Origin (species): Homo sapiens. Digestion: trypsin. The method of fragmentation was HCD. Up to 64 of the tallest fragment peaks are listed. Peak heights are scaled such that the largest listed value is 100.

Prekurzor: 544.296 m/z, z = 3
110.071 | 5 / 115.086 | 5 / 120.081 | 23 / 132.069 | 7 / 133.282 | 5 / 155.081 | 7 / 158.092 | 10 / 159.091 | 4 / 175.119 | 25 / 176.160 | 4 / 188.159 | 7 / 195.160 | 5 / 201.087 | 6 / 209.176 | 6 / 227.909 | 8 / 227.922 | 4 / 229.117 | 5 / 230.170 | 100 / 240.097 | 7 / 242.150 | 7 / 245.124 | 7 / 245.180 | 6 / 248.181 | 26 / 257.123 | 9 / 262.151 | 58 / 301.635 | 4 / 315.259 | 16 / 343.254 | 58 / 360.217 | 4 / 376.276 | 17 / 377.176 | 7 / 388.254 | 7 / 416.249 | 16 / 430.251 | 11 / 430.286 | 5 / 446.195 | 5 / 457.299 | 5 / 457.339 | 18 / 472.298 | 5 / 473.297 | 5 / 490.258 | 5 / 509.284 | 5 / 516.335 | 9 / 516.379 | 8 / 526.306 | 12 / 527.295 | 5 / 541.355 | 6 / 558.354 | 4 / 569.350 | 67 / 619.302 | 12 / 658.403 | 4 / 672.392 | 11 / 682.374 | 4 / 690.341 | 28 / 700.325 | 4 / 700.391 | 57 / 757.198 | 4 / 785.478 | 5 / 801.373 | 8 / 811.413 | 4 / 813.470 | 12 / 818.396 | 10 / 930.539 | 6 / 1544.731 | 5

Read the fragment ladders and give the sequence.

Since the precursor at m/z 544.296 has charge 3+, its neutral mass is 1629.866 Da.

Series: y; read from: C-terminus; start: water plus a proton (19.018):
y1 175.119: +156.101 = R
y2 262.151: +87.032 = S
y3 377.176: +115.025 = D
y4 490.258: +113.082 = L/I
y5 619.302: +129.044 = E
y6 690.341: +71.039 = A
y7 818.396: +128.055 = Q
Difference between MH+ and the last y ion: 812.48 = an unread stretch

For the b series, read from the N-terminus and start from a proton (1.007):
b1 343.254: +342.247 = L/I with the terminal +229.16
b3 569.350: +226.096 = a gap that fits E + P (order open)
b4 700.391: +131.041 = M
b5 813.470: +113.079 = L/I

Result: [TMT6plex]-L[gap 226.096]MLQAELDSR, incomplete where a mass is shown. L = Leu or Ile.

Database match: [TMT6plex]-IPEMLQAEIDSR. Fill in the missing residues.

226.096 = PE (calculated 226.095)
Calculated mass 1629.860 Da; observed 1629.866 Da.

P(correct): 99%
Assignments:
158.092 y1-NH3
175.119 y1
201.087 int. AE
229.117 int. ID
230.170 tag ion
242.150 int. LQ
245.124 y2-NH3
262.151 y2
315.259 a1
343.254 b1
377.176 y3
490.258 y4
541.355 a3
569.350 b3
619.302 y5
672.392 a4
682.374 b4-H2O
690.341 y6
700.391 b4
785.478 a5
801.373 y7-NH3
813.470 b5
818.396 y7